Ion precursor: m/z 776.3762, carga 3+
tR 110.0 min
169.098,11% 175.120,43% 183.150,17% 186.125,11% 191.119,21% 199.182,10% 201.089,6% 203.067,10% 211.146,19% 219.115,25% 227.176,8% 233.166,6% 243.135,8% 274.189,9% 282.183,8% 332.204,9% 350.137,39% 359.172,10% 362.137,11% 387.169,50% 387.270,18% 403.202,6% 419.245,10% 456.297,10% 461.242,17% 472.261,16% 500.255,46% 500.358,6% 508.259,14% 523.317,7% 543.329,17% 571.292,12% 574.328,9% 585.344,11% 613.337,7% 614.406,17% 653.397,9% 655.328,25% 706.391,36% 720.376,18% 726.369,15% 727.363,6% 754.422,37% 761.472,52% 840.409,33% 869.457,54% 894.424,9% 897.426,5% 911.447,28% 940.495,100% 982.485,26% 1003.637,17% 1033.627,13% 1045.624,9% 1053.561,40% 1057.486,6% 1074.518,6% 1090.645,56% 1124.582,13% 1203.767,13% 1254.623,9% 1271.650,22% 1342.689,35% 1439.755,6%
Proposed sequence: AFIEINEEGAEAAAANAFTMTR
Confidence: 0.99
Other contenders: none
Elemental formula: C100H155N27O35S
Theoretical neutral mass: 2326.0900 Da
Matched intensity: 22%
Backbone bonds with an ion: 11 of 21
Neutral mass: 2326.107 Da
Stretches of unproven order: A1-F2, I3-E4, N6-A10, E11-A13, T19-T21
What each peak is:
m/z 175.120: y1+
m/z 508.259: y4+
m/z 655.328: y5+
m/z 726.369: y6+
m/z 840.409: y7+
m/z 911.447: y8+
m/z 982.485: y9+
m/z 219.115: b2+
m/z 461.242: b4+
m/z 574.328: b5+
m/z 1074.518: b10+
m/z 894.424: y8-NH3+
m/z 1057.486: b10-NH3+
m/z 191.119: a2+

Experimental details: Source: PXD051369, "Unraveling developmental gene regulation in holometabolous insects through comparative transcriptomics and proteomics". The analysed material came from Bombyx mori. The sample: material: whole animal; time: egg, freshly laid (white); stage: egg. Protease: trypsin. These are HCD spectra acquired on Orbitrap Exploris 480.